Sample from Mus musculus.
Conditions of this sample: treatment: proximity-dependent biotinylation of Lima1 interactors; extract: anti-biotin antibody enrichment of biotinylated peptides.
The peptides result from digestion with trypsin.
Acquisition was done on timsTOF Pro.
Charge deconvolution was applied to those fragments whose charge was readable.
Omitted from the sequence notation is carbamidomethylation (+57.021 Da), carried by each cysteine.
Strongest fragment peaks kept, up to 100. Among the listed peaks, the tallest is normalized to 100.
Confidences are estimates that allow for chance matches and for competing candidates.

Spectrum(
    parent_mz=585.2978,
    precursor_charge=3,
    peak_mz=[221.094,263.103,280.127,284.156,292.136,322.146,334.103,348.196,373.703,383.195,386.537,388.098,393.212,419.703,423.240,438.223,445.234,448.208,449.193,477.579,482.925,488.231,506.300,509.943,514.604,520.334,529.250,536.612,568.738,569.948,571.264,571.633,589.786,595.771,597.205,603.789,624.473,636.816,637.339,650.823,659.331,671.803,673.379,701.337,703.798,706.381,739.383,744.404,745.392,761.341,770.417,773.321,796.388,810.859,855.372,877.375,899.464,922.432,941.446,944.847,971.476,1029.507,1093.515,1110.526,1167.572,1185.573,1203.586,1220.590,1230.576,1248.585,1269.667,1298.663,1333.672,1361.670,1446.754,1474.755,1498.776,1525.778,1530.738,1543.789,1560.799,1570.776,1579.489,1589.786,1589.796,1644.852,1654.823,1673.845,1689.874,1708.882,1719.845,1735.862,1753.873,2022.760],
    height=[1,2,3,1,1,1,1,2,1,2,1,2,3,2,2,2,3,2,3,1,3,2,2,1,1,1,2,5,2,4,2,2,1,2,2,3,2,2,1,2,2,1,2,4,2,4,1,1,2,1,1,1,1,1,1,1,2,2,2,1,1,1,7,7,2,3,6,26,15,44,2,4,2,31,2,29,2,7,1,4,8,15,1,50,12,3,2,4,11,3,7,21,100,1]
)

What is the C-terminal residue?
Phenylalanine, written F.

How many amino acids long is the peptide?
Number of residues: 15.

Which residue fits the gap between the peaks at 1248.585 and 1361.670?
The observed gap, 113.085, agrees with the residue mass of leucine or isoleucine (L/I), 113.084.

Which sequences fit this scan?
RPVM(ox)SNHTATHILNF
Confidence: 99%

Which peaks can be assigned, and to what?
| m/z | ion |
|---|---|
| 263.103 | y2-NH3 |
| 280.127 | y2 |
| 393.212 | y3 |
| 419.703 | b7²⁺ |
| 506.300 | y4 |
| 637.339 | b6-CH4SO |
| 701.337 | b6 |
| 744.404 | y6 |
| 899.464 | y8-NH3 |
| 1093.515 | b10-H2O |
| 1220.590 | a11 |
| 1230.576 | b11-H2O |
| 1248.585 | b11 |
| 1333.672 | a12 |
| 1361.670 | b12 |
| 1446.754 | a13 |
| 1474.755 | b13 |
| 1570.776 | b14-H2O |
| 1753.873 | precursor |

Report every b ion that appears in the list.
b6, b7, b11, b12 and b13.